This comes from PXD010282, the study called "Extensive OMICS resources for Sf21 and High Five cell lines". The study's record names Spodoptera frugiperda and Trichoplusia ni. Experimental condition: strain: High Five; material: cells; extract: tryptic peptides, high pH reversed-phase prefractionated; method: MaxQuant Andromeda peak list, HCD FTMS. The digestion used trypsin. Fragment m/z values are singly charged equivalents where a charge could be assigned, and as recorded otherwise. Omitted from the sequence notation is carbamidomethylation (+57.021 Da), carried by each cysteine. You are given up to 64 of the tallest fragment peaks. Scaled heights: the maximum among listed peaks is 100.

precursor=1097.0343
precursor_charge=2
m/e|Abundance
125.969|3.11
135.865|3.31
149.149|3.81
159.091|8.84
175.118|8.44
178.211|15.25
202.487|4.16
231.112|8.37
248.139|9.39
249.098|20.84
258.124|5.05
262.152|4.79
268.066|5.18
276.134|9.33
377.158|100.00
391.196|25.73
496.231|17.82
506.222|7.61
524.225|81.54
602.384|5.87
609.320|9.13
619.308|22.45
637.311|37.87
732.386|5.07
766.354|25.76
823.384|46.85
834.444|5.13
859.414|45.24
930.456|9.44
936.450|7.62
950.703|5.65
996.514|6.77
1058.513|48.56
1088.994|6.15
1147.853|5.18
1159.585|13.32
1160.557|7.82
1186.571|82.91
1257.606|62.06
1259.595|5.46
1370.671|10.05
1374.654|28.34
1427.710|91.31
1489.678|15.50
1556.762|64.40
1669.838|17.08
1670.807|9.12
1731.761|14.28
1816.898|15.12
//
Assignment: [Gln->pyro-Glu]-QHQFLEGLAGAGAAPLEESER, probability 99%
PTMs: cyclisation to pyroglutamate on the N-terminus; Calculated mass: 2192.0498 Da; Precursor mass error: +1.9 ppm; Protein's organism: Trichoplusia ni; Observed mass: 2192.054 Da; Residues the ladder does not order: Q1-H2, G10-A11, G12-A13, P15-E18, S19-E20
Assigned peaks: y1 = 175.12 | QF-CO internal = 248.14 | b2 = 249.10 | QF internal = 276.13 | b3 = 377.16 | y3 = 391.20 | a4 = 496.23 | b4-H2O = 506.22 | b4 = 524.23 | b5-H2O = 619.31 | b5 = 637.31 | b6 = 766.35 | b7 = 823.38 | y7 = 859.41 | y8 = 930.46 | b8 = 936.45 | y10 = 1058.51 | y12 = 1186.57 | y13 = 1257.61 | y15 = 1427.71 | y16 = 1556.76 | y17 = 1669.84 | y18 = 1816.90